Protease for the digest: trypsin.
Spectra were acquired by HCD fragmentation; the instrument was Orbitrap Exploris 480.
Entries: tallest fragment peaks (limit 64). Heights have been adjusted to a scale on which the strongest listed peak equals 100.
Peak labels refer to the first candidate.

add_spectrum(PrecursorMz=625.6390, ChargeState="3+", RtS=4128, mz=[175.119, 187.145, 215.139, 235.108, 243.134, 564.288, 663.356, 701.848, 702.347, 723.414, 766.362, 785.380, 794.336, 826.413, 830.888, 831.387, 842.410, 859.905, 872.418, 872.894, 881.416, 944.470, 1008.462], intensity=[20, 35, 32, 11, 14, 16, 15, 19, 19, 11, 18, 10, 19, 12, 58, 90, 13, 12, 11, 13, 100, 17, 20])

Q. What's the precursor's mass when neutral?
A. With 1.00728 as the proton mass, (m/z − 1.00728) × 3 = 1873.895 Da.

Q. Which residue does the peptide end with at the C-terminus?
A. R, arginine.

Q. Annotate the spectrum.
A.
175.12  y(1)
564.29  y(4)
663.36  y(5)
826.41  y(6)
701.85  y(10)++
766.36  y(11)++
830.89  y(12)++
881.42  y(13)++
215.14  b(2)
872.89  y(13)-NH3++
187.15  a(2)
702.35  y(10)++ isotope
831.39  y(12)++ isotope

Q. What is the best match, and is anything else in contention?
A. ITEEQREYYVNQFR
Estimated confidence: secure
Competing matches: nothing close

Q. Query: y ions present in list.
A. y1, y4, y5, y6, y10, y11, y12 and y13.

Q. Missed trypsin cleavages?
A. Cleavage did not occur after R6; the total is 1.

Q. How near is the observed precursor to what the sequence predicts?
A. The m/z should be 625.6392 in theory, so the error is -0.4 ppm.

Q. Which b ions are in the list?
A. b2.